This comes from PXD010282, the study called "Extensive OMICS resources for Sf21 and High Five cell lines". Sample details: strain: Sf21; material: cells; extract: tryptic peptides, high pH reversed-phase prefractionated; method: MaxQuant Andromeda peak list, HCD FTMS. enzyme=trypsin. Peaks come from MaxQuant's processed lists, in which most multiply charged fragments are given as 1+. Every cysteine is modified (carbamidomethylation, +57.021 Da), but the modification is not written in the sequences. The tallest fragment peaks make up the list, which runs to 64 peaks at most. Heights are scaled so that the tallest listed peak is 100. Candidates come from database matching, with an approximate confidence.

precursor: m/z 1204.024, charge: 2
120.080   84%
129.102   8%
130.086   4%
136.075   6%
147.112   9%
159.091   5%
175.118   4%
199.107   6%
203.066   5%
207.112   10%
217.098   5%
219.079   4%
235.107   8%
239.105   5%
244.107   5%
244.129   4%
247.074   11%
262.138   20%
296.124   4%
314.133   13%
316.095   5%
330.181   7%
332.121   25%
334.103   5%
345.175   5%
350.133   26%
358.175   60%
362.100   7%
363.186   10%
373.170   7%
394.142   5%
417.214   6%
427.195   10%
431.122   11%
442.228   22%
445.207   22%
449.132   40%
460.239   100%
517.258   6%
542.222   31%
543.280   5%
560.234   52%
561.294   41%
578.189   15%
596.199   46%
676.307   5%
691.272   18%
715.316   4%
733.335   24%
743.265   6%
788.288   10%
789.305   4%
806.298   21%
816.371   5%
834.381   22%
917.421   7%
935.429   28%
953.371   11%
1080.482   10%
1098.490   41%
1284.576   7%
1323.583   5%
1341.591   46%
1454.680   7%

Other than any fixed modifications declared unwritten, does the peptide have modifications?
Yes, specifically cyclisation to pyroglutamate on the N-terminus.

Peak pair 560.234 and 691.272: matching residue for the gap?
With a residue mass of 131.040, methionine (M) matches the gap of 131.038.

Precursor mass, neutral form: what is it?
It comes to 2406.033 Da, via (m/z − 1.00728) × 2.

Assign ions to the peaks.
147.112 (y1 +K), 262.138 (y2 +D), 363.186 (y3 +T), 460.239 (y4 +P), 676.307 (y6 +DT), 733.335 (y7 +G), 834.381 (y8 +T), 935.429 (y9 +T), 1098.490 (y10 +Y), 1284.576 (y11 +W), 1341.591 (y12 +G), 1454.680 (y13 +L), 358.175 (b3 +[-17.0265]-QVF), 445.207 (b4 +S), 560.234 (b5 +D), 691.272 (b6 +M), 806.298 (b7 +D), 953.371 (b8 +F), 129.102 (y1-H2O), 130.086 (y1-NH3), 244.129 (y2-H2O), 345.175 (y3-H2O), 442.228 (y4-H2O), 543.280 (y5-H2O), 715.316 (y7-H2O), 816.371 (y8-H2O), 917.421 (y9-H2O), 1080.482 (y10-H2O), 1323.583 (y12-H2O), 427.195 (b4-H2O), 542.222 (b5-H2O), 788.288 (b7-H2O), 330.181 (a3), 417.214 (a4), 199.107 (internal TP), 203.066 (internal SD), 207.112 (internal FS-CO), 217.098 (internal FS-H2O), 219.079 (internal DM-CO), 235.107 (internal FS), 244.107 (internal GW), 247.074 (internal DM), 296.124 (internal DTP-H2O), 314.133 (internal DTP), 316.095 (internal SDM-H2O), 332.121 (internal FSD-H2O), 334.103 (internal SDM), 350.133 (internal FSD), 362.100 (internal DMD), 394.142 (internal MDF), 449.132 (internal SDMD), 120.080 (immonium F), 136.075 (immonium Y), 159.091 (immonium W)

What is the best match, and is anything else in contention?
[-17.0265]-QVFSDMDFLGWYTTGDTPTDK, probability 99%